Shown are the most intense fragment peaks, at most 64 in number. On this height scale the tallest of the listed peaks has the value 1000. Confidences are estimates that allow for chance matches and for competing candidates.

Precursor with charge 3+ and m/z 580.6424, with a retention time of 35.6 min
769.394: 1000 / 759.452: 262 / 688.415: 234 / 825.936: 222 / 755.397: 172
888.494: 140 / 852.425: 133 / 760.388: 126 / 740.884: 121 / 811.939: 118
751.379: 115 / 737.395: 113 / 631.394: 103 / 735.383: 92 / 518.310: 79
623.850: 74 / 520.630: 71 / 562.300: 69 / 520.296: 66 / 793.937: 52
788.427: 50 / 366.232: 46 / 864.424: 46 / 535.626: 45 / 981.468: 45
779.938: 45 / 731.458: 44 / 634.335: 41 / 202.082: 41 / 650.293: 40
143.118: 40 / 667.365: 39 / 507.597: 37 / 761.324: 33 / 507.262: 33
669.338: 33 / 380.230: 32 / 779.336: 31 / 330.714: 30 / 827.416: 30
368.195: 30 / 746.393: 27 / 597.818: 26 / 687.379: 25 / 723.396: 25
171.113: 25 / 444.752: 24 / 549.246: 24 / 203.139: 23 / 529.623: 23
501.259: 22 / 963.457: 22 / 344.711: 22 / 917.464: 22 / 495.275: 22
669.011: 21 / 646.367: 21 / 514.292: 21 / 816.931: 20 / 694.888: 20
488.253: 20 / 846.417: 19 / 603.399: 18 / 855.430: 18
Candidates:
1. VRVYLGAETTRSM[Oxidation]GLA	99%
Elemental formula: C74H126N22O24S
Monoisotopic mass: 1738.9036 Da
Precursor error: +1.0 ppm
Precursor neutral mass: 1738.905 Da
Order not fixed by the main ion series: V1-Y4, T10-R11
Annotated peaks: b14++ 769.39, b7 759.45, b6 688.42, b15++ 825.94, b8 888.49, y8 852.43, b14-H2O++ 760.39, b13++ 740.88, y7 751.38, b5 631.39, b4 518.31, b11++ 623.85, y8-CH4SO 788.43, y9 981.47, a7 731.46, int LG-CO 143.12, b12++ 667.37, b7++ 380.23, y7-CH4SO 687.38, int LG 171.11, b8++ 444.75, y2 203.14, y9-H2O 963.46, b6++ 344.71, y9-CH4SO 917.46, b9++ 495.28, b15-H2O++ 816.93, a5 603.40

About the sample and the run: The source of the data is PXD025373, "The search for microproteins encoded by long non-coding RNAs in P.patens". Sample origin: Physcomitrium patens. Endogenous peptide extraction as described previously; LC-MS/MS on a Q Exactive HF. Experimental condition: material: gametophore; extract: endogenous peptides. The samples were not digested with a protease. Spectra were acquired by HCD fragmentation; the instrument was Q Exactive HF.